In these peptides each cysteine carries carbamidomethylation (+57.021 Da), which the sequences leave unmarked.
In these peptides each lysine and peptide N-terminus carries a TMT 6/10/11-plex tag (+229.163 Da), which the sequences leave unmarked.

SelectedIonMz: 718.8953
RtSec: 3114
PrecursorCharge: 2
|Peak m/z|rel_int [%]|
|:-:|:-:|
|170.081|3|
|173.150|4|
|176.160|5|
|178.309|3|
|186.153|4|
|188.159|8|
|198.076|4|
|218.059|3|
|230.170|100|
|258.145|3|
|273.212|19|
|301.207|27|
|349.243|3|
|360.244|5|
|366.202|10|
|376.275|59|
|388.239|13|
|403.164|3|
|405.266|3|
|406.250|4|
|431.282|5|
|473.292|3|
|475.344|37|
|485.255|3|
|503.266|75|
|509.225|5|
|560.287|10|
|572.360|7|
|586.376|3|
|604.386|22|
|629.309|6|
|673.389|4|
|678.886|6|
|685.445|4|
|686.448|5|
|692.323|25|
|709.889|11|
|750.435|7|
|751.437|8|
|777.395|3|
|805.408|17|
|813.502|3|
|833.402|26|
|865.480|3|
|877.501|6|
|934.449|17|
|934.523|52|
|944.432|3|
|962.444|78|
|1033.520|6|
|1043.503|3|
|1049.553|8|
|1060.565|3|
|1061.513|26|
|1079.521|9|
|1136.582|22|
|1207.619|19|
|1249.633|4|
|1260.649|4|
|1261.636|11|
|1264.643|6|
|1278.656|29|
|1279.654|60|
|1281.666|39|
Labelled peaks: {"y1": 376.275, "y2": 475.344, "y3": 604.386, "y5": 877.501, "y6": 934.523, "y7": 1049.553, "y8": 1136.582, "b1": 301.207, "b2": 388.239, "b3": 503.266, "b4": 560.287, "b6": 833.402, "b7": 962.444, "b8": 1061.513, "y3-18": 586.376, "b3-18": 485.255, "b7-18": 944.432, "b8-18": 1043.503, "a1": 273.212, "a2": 360.244, "a6": 805.408, "a7": 934.449, "a8": 1033.520, "p-18(2+)": 709.889, "GC internal": 218.059, "CLE internal": 403.164, "tag ion": 230.170}
Putative peptide: ASDGCLEVK
Probability: 99%
Molecular formula: C55[13C]8H107N13[15N]2O20S
Calculated monoisotopic mass: 1435.7747 Da
Mass error: +1.0 ppm
Intensity explained: 66%
Bonds covered: 7 of 8

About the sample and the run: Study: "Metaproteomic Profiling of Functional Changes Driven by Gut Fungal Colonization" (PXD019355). The analysed material came from Mus musculus. Experimental condition: material: jejunal tissue. The digestion used trypsin. Mass spectrometer: Orbitrap Fusion Lumos. Fragmentation method: HCD.